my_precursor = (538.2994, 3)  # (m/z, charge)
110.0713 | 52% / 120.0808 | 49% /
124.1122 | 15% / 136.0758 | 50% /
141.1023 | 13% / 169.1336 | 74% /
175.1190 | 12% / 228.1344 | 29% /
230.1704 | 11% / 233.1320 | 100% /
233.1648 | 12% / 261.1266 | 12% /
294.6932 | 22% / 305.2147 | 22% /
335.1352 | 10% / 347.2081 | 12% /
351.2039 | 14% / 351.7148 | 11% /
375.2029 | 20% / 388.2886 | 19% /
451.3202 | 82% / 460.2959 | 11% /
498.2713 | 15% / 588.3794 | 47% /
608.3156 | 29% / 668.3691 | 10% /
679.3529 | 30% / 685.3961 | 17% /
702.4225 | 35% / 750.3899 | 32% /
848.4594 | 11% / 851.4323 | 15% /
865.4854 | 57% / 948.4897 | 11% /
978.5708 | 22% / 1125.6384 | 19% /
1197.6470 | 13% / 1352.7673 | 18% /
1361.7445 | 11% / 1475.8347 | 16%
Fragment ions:
immonium H 110.0713
immonium F 120.0808
immonium Y 136.0758
int(IGG) 228.1344
a2 233.1320
b2 261.1266
y2++ 294.6932
cleaved tag 305.2147
y3++ 351.7148
int(GGLF) 375.2029
y1 451.3202
y2 588.3794
y9-NH3++ 668.3691
y3-NH3 685.3961
y3 702.4225
y4-NH3 848.4594
y4 865.4854
y5 978.5708
y6 1125.6384
y9 1352.7673
Potential peptides:
1) M(ox)IGGLFIYNHK(tmtpro)	0.99
Calculated mass: 1611.8768 Da
Mass error: -0.3 ppm
Bond coverage: 7 of 10
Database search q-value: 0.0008
Source protein: AP-2 complex subunit mu (Ap2m1, P84092)
Position in protein: 1-11
Stretches of unproven order: M1-I2, G3-L5

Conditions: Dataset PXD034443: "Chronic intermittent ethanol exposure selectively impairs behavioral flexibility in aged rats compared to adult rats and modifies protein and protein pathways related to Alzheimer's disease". Organism(s): Rattus norvegicus. Conditions of this sample: material: hippocampus; time: young adult (8 weeks old at start); tmt mix: ethanol gavage and water gavage rats; fraction: 11. Digested with trypsin. Instrument used: Q Exactive HF.